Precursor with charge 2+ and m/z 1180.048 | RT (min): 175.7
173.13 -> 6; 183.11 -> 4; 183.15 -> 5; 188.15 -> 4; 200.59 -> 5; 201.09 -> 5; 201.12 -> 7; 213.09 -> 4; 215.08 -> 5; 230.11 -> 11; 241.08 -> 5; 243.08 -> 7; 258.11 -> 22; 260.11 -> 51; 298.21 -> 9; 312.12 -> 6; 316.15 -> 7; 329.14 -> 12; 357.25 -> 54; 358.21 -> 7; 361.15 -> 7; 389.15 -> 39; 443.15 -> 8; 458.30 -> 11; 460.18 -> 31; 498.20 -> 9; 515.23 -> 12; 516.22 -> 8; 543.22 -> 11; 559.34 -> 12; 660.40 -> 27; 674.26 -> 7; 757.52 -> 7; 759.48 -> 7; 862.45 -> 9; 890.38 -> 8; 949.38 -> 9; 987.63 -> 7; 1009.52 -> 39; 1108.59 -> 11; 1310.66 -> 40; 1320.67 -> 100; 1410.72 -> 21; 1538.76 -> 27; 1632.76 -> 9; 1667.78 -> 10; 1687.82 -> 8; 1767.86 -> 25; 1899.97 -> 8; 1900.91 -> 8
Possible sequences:
1. MQEAMTQEVSDVFSDTTTPIK selected as M+1	fairly high
Modifications: none | Elemental formula: C99H160N24O38S2 | Calculated mass: 2357.0767 Da | Explained intensity: 61% | Bond coverage: 14 of 20 | Protein: Vinculin (VCL, P18206) | Order not shown by the fragments: M1-Q2, T6-Q7, S10-D11, S14-D15, P19-K21
Assignments: 201.09: internal EA | 230.11: internal TQ | 243.08: b2-17 | 258.11: internal QE | 260.11: b2 | 316.15: internal EVS | 329.14: internal QEA | 357.25: y3 | 361.15: a3 | 389.15: b3 | 443.15: b4-17 | 458.30: y4 | 460.18: b4 | 559.34: y5 | 660.40: y6 | 674.26: b6-18 | 862.45: y8 | 949.38: b8 | 1009.52: y9 | 1108.59: y10 | 1310.66: y12 | 1538.76: y14 | 1767.86: y16

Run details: Source species: Homo sapiens. The protein sample was treated with trypsin for digestion. How were the ions fragmented? By HCD.